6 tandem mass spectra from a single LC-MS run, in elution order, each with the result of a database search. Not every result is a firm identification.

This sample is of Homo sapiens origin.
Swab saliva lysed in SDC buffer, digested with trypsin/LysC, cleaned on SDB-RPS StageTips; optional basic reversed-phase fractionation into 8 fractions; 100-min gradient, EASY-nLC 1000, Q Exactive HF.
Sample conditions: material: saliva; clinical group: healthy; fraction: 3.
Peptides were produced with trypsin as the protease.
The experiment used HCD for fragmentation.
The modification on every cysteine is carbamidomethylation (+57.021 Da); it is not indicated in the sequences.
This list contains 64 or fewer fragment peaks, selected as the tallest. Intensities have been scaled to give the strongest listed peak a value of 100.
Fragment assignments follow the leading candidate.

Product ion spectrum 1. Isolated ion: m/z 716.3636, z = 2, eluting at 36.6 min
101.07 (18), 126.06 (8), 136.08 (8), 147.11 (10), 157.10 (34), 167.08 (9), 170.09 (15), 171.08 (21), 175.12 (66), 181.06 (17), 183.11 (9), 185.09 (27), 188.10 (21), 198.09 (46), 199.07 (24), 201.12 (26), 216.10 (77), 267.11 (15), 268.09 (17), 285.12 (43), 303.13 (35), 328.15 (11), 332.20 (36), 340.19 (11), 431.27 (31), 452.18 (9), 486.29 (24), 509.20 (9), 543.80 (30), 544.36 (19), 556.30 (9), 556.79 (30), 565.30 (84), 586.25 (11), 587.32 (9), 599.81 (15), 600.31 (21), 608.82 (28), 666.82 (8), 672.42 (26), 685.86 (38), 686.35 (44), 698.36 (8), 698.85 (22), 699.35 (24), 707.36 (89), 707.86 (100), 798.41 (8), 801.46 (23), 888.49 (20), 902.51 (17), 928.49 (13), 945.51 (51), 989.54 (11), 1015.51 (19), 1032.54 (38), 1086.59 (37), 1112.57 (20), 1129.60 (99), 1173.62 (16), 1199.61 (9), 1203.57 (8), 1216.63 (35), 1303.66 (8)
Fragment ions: 175.12 [y1] | 332.20 [y2] | 431.27 [y3] | 544.36 [y4] | 672.42 [y5] | 801.46 [y6] | 888.49 [y7] | 945.51 [y8] | 1032.54 [y9] | 1129.60 [y10] | 565.30 [y10++] | 1216.63 [y11] | 608.82 [y11++] | 1303.66 [y12] | 216.10 [b2] | 303.13 [b3] | 928.49 [y8-NH3] | 1015.51 [y9-NH3] | 1112.57 [y10-NH3] | 556.30 [y10-H2O++] | 556.79 [y10-NH3++] | 1199.61 [y11-NH3] | 599.81 [y11-H2O++] | 600.31 [y11-NH3++] | 198.09 [b2-H2O] | 199.07 [b2-NH3] | 285.12 [b3-H2O] | 101.07 [a1] | 188.10 [a2] | 707.36 [p-H2O++] | 157.10 [int. SP-CO] | 167.08 [int. SP-H2O] | 185.09 [int. SP] | 586.25 [int. PSGSEQ] | 707.86 [p-H2O++ iso1]
Rank 1: QSSPSGSEQLVR(+0.98)R
Assignment confidence: probable
Modifications: citrullination on R12
Precursor error: +0.9 ppm
Explained intensity: 72%

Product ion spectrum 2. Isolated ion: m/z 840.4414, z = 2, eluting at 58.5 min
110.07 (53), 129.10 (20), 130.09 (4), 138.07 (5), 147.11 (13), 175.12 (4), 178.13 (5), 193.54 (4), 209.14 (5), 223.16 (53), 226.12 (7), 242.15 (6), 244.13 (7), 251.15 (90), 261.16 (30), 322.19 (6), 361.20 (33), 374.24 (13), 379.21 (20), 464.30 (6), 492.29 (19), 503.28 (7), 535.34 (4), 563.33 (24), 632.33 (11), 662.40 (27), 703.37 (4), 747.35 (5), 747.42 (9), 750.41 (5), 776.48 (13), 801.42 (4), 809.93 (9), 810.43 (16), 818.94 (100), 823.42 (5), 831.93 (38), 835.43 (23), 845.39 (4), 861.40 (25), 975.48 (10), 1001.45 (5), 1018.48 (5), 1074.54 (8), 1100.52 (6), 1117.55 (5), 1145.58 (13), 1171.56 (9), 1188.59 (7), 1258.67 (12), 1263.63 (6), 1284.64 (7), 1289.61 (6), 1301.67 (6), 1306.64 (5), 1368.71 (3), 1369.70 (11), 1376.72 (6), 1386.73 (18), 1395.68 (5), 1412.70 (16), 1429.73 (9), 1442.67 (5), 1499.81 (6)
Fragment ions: 147.11 [y1] | 261.16 [y2] | 374.24 [y3] | 503.28 [y4] | 632.33 [y5] | 747.35 [y6] | 1018.48 [y8] | 1117.55 [y9] | 1188.59 [y10] | 1301.67 [y11] | 1429.73 [y12] | 251.15 [b2] | 379.21 [b3] | 492.29 [b4] | 563.33 [b5] | 662.40 [b6] | 1306.64 [b11] | 129.10 [y1-H2O] | 130.09 [y1-NH3] | 244.13 [y2-NH3] | 1001.45 [y8-NH3] | 1100.52 [y9-NH3] | 1171.56 [y10-NH3] | 1284.64 [y11-NH3] | 1412.70 [y12-NH3] | 361.20 [b3-H2O] | 1289.61 [b11-NH3] | 223.16 [a2] | 464.30 [a4] | 535.34 [a5] | 831.93 [p-NH3++] | 242.15 [int. LQ] | 110.07 [Imm-H]
Rank 1: HLQLAVRN(+0.98)DEELNK
Assignment confidence: probable
Modifications: deamidation on N8
Precursor error: +2.6 ppm
Explained intensity: 62%

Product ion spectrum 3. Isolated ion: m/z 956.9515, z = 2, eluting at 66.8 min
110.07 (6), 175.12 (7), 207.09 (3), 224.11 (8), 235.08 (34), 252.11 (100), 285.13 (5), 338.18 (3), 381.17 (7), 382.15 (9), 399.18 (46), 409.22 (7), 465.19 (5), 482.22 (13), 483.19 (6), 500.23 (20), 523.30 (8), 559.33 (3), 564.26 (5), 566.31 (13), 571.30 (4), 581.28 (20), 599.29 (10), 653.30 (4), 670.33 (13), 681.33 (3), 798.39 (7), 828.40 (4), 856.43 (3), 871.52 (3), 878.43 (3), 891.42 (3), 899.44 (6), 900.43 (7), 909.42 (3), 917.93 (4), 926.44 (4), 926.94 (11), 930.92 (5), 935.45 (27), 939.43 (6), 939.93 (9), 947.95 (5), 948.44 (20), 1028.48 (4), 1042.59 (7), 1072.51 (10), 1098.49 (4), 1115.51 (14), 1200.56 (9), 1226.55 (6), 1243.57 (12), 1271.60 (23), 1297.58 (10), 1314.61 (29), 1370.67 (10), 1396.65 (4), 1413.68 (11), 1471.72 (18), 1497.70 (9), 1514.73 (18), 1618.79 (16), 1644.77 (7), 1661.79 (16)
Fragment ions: 175.12 [y1] | 338.18 [y2] | 409.22 [y3] | 566.31 [y4] | 681.33 [y5] | 828.40 [y6] | 899.44 [y7] | 1028.48 [y8] | 1115.51 [y9] | 1243.57 [y10] | 1314.61 [y11] | 1413.68 [y12] | 1514.73 [y13] | 1661.79 [y14] | 252.11 [b2] | 399.18 [b3] | 500.23 [b4] | 599.29 [b5] | 670.33 [b6] | 798.39 [b7] | 1098.49 [y9-NH3] | 1226.55 [y10-NH3] | 1297.58 [y11-NH3] | 1396.65 [y12-NH3] | 1497.70 [y13-NH3] | 1644.77 [y14-NH3] | 891.42 [y15-NH3++] | 235.08 [b2-NH3] | 381.17 [b3-H2O] | 382.15 [b3-NH3] | 482.22 [b4-H2O] | 483.19 [b4-NH3] | 581.28 [b5-H2O] | 653.30 [b6-NH3] | 224.11 [a2] | 571.30 [a5] | 947.95 [p-H2O++] | 948.44 [p-NH3++] | 285.13 [int. HF] | 110.07 [Imm-H]
Rank 1: NHFTVAQSEAFDR(+0.98)AYR
Assignment confidence: secure
Modifications: citrullination on R13
Precursor error: +1.1 ppm
Explained intensity: 72%

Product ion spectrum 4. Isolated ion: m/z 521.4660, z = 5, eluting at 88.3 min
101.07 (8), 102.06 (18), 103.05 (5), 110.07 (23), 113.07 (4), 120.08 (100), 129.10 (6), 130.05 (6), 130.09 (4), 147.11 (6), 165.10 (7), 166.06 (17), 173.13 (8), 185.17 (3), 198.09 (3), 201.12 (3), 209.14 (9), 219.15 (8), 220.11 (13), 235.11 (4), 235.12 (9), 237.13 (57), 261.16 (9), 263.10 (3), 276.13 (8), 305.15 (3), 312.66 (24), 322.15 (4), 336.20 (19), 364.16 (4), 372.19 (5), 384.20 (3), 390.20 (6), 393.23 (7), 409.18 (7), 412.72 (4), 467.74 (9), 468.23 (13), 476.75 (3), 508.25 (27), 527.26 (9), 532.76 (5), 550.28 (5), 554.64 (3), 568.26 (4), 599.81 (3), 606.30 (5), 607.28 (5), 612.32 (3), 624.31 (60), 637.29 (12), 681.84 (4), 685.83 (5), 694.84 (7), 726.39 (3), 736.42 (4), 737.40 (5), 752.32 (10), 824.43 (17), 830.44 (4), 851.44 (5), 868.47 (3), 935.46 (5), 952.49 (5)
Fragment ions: 147.11 [y1] | 261.16 [y2] | 390.20 [y3] | 527.26 [y4] | 624.31 [y5] | 312.66 [y5++] | 737.40 [y6] | 824.43 [y7] | 412.72 [y7++] | 952.49 [y8] | 476.75 [y8++] | 550.28 [y9++] | 599.81 [y10++] | 237.13 [b2] | 336.20 [b3] | 393.23 [b4] | 508.25 [b5] | 637.29 [b6] | 752.32 [b7] | 568.26 [b10++] | 129.10 [y1-H2O] | 130.09 [y1-NH3] | 372.19 [y3-H2O] | 606.30 [y5-H2O] | 607.28 [y5-NH3] | 935.46 [y8-NH3] | 467.74 [y8-H2O++] | 468.23 [y8-NH3++] | 209.14 [a2] | 173.13 [int. SL-CO] | 201.12 [int. SL] | 235.11 [int. DF-CO] | 235.12 [int. PH] | 263.10 [int. DF] | 276.13 [int. FQ] | 364.16 [int. PHE] | 384.20 [int. FVH] | 409.18 [int. HVGD] | 101.07 [Imm-Q] | 102.06 [Imm-E] | 110.07 [Imm-H] | 120.08 [Imm-F]
Rank 1: VHVGDEDFVHLRVFQSLPHENK selected as M+1
Assignment confidence: favoured
Alternative assignments: VHVGDEDFVHLRVFQ(+0.98)SLPHENK (outside chance)
Either deamidation, or the instrument picked a heavier isotope.

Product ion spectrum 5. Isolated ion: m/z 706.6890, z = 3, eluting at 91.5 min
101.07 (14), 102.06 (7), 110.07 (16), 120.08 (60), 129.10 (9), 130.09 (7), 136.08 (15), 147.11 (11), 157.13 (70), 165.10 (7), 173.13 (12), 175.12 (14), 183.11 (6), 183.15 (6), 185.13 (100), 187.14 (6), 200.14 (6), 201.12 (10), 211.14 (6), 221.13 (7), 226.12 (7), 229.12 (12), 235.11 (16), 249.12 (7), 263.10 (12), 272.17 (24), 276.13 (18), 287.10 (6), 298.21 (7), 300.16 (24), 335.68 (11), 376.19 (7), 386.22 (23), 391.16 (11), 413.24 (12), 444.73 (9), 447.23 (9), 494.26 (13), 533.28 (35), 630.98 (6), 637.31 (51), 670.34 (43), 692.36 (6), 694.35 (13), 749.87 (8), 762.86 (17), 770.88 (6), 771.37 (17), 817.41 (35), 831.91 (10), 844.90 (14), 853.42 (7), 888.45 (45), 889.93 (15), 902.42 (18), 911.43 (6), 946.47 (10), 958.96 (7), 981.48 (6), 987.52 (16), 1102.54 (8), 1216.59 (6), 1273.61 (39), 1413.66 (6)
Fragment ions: 175.12 [y1] | 272.17 [y2] | 386.22 [y3] | 533.28 [y4] | 670.34 [y5] | 335.68 [y5++] | 817.41 [y6] | 888.45 [y7] | 444.73 [y7++] | 987.52 [y8] | 494.26 [y8++] | 1102.54 [y9] | 1216.59 [y10] | 1273.61 [y11] | 637.31 [y11++] | 853.42 [y14++] | 185.13 [b2] | 298.21 [b3] | 413.24 [b4] | 1413.66 [y12-NH3] | 770.88 [y13-H2O++] | 771.37 [y13-NH3++] | 844.90 [y14-NH3++] | 902.42 [y15-NH3++] | 958.96 [y16-NH3++] | 157.13 [a2] | 201.12 [int. LD-CO] | 229.12 [int. LD] | 235.11 [int. DF-CO] | 263.10 [int. DF] | 276.13 [int. FQ] | 287.10 [int. GND] | 300.16 [int. ALD] | 376.19 [int. LDF] | 391.16 [int. DFQ] | 447.23 [int. ALDF] | 101.07 [Imm-Q] | 110.07 [Imm-H] | 120.08 [Imm-F]
Rank 1: IALDFQR(+0.98)GNDVAFHFNPR
Assignment confidence: probable
Alternative assignments: IALDFQ(+0.98)RGNDVAFHFNPR (outside chance)
These differ only in where the modification sits.
Modifications: citrullination on R7
Precursor error: +0.4 ppm
Explained intensity: 80%

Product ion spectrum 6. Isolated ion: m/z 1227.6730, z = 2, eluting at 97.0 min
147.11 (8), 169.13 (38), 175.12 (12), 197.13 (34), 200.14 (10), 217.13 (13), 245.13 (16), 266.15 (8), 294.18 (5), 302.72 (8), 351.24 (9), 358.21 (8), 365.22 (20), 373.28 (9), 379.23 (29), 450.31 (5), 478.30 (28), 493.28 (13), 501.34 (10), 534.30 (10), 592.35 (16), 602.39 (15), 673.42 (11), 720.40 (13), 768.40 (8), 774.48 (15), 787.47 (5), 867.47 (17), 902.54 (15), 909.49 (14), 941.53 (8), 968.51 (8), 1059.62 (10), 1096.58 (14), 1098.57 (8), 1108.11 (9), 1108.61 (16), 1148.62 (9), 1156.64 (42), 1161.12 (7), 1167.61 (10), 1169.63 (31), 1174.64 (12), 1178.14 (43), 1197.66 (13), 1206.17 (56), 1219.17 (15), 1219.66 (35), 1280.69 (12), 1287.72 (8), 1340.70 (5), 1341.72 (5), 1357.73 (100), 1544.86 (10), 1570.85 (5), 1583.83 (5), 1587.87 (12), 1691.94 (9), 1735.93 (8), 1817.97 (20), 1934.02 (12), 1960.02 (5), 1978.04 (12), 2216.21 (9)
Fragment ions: 147.11 [y1] | 373.28 [y3] | 501.34 [y4] | 602.39 [y5] | 673.42 [y6] | 774.48 [y7] | 1059.62 [y9] | 1174.64 [y10] | 1287.72 [y11] | 1587.87 [y14] | 1178.14 [y21++] | 197.13 [b2] | 294.18 [b3] | 365.22 [b4] | 478.30 [b5] | 592.35 [b6] | 720.40 [b7] | 867.47 [b8] | 968.51 [b9] | 1096.58 [b10] | 1167.61 [b11] | 1280.69 [b12] | 1156.64 [y10-H2O] | 1570.85 [y14-NH3] | 1960.02 [y17-NH3] | 1169.63 [y21-NH3++] | 169.13 [a2] | 450.31 [a5] | 1219.17 [p-NH3++] | 266.15 [int. PPA] | 379.23 [int. PPAI] | 493.28 [int. PPAIN] | 1219.66 [p-NH3++ iso1]
Rank 1: VPPAINQFTQALDRQ(+0.98)TATQLLK
Assignment confidence: probable
Alternative assignments: VPPAINQFTQALDR(+0.98)QTATQLLK (outside chance)
These differ only in where the modification sits.
Modifications: deamidation on Q15
Precursor error: +1.5 ppm
Explained intensity: 55%